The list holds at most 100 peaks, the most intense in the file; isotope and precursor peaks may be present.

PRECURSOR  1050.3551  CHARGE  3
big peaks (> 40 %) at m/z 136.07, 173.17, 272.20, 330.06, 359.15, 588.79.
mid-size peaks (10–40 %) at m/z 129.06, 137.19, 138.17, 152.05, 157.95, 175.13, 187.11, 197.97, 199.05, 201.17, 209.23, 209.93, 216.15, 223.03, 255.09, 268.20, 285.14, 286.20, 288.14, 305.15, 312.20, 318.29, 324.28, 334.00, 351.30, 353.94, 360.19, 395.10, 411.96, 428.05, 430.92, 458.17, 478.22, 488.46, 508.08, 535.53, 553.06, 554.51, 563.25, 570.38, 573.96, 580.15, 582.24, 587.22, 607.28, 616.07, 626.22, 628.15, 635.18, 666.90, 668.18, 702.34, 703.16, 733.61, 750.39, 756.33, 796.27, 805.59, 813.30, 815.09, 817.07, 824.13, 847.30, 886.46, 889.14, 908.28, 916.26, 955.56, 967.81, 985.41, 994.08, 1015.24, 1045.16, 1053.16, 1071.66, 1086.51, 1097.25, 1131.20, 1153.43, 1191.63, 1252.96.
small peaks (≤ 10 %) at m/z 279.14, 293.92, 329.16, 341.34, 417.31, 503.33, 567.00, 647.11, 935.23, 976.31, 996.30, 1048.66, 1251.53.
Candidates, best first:
  SISQSSTDS(ph)YSSAASYT(ph)DS(ph)S(ph)DDEVSPR (0.20)
  SISQSSTDS(ph)YSSAAS(ph)YTDS(ph)S(ph)DDEVSPR (0.20)
  SISQSSTDS(ph)YSS(ph)AASYTDS(ph)S(ph)DDEVSPR (0.15)
  SISQSS(ph)TDS(ph)YSSAASYTDS(ph)S(ph)DDEVSPR (0.10)
  another sequence or form (0.35)
The fragments leave the site open.
Marked peaks under the best match:
m/z 136.07: imm. Y
m/z 359.15: y3
m/z 272.20: y2
m/z 173.17: a2
m/z 702.34: y6
m/z 587.22: y5
m/z 288.14: b3
m/z 360.19: y3 M+1
m/z 201.17: b2
m/z 703.16: y6 M+1
m/z 458.17: y4
m/z 175.13: y1
m/z 886.46: y8-H3PO4
m/z 255.09: y2-NH3
m/z 503.33: b5

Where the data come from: The sample under study is from Mus musculus. Instrument: Orbitrap Fusion Lumos. Fragments were measured at unit resolution, so match them within 0.5 m/z.